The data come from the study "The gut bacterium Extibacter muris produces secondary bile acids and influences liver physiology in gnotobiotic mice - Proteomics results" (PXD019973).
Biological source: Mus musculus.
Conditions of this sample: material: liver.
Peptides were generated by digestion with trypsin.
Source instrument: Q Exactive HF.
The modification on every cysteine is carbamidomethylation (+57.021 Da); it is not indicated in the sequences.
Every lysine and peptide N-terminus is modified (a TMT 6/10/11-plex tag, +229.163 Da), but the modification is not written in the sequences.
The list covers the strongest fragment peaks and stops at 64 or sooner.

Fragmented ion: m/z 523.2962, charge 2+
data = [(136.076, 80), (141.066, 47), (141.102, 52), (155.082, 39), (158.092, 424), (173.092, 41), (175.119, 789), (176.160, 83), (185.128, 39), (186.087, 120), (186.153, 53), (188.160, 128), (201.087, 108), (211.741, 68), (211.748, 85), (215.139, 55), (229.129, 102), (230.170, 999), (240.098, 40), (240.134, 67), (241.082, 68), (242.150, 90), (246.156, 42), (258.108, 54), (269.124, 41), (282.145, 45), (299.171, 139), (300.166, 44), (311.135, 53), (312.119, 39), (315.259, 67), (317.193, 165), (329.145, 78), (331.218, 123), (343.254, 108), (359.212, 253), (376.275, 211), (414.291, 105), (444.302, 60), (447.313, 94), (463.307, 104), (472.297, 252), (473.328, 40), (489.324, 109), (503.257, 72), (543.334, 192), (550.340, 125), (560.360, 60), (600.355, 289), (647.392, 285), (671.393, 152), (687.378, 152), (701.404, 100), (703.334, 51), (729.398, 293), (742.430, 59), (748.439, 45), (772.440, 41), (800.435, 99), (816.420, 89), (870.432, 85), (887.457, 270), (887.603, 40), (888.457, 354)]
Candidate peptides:
- ELQEAAR - very strong
Chemical formula: C41[13C]4H77N12[15N]O15; Precursor error: +1.1 ppm; From protein: Drebrin-like protein (Dbnl, Q62418); Protein positions: 213-219; Protein's organism: Mus musculus; Observed mass: 1044.578 Da; Order not fixed by the main ion series: none
Marked peaks: 175.12 y1, 246.16 y2, 317.19 y3, 687.38 y6, 359.21 b1, 472.30 b2, 600.36 b3, 729.40 b4, 800.44 b5, 158.09 y1-17, 229.13 y2-17, 300.17 y3-17, 331.22 a1, 444.30 a2, 701.40 a4, 772.44 a5, 311.14 internal QEA-18, 329.15 internal QEA, 230.17 cleaved tag